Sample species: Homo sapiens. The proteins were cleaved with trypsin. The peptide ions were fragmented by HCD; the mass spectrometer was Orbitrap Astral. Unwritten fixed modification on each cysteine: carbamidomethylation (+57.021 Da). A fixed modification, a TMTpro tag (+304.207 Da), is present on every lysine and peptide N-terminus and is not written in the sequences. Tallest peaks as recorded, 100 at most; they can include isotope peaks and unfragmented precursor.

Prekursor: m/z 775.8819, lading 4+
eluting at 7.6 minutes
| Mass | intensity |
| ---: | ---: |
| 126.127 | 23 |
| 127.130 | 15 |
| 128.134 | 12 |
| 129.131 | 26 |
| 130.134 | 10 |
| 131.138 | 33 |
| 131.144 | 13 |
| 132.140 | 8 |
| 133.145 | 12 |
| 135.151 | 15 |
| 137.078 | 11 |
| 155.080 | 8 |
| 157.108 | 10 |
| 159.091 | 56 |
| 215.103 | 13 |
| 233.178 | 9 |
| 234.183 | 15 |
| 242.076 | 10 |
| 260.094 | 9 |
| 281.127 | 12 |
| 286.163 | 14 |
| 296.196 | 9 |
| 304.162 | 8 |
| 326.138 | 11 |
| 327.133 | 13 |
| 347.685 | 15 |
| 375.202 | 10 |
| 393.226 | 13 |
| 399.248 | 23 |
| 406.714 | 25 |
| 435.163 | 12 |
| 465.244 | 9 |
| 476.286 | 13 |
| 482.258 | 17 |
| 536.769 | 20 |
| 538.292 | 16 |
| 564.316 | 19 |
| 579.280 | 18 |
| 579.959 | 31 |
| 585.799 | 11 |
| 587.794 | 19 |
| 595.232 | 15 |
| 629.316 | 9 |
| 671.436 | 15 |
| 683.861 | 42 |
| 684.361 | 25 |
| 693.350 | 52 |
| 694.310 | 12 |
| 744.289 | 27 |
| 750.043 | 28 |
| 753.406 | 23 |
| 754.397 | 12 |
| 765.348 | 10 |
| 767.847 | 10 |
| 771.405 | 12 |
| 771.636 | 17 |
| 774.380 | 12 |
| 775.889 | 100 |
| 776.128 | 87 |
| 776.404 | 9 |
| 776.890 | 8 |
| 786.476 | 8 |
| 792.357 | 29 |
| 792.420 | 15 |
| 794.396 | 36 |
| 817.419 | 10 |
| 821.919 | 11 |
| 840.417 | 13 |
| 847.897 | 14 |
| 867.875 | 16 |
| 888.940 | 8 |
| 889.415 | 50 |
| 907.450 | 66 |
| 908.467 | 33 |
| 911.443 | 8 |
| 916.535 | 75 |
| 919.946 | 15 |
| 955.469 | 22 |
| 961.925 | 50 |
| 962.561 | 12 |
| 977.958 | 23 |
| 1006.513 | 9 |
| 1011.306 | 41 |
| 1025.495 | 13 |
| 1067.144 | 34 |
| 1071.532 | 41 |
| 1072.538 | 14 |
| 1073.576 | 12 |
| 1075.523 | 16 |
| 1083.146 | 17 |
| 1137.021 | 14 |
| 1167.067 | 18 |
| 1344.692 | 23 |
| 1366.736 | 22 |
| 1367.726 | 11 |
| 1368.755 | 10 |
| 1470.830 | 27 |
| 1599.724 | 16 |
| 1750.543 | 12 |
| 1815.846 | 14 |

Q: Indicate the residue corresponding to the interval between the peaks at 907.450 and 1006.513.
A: Peak-to-peak difference 99.063; matches valine (V), residue mass 99.068.

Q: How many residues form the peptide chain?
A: 25 amino acid residues.

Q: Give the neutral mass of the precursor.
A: Neutral mass = 4 × (m/z − 1.00728) = 3099.498 Da.

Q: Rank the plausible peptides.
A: CVEVDVWDGPSGEPVVYHGHTLTSR (near certain)

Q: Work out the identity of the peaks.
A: 126.13: reporter, 127.13: reporter, 128.13: reporter, 129.13: reporter, 130.13: reporter, 131.14: reporter, 131.14: reporter, 132.14: reporter, 133.15: reporter, 135.15: reporter, 157.11: y1-18, 159.09: immonium W, 296.20: internal PVV, 465.24: b1, 476.29: y4, 564.32: b2, 585.80: y10^2, 683.86: y12^2, 684.36: y12^2 isotope, 693.35: b3, 753.41: y7-18, 754.40: y7-17, 771.41: y7, 771.64: p-17^4, 792.42: b4, 888.94: y17-17^2, 907.45: b5, 908.47: y8, 1006.51: b6, 1071.53: y9, 1072.54: y9 isotope, 1366.74: y12

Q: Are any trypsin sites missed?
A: Count: 0.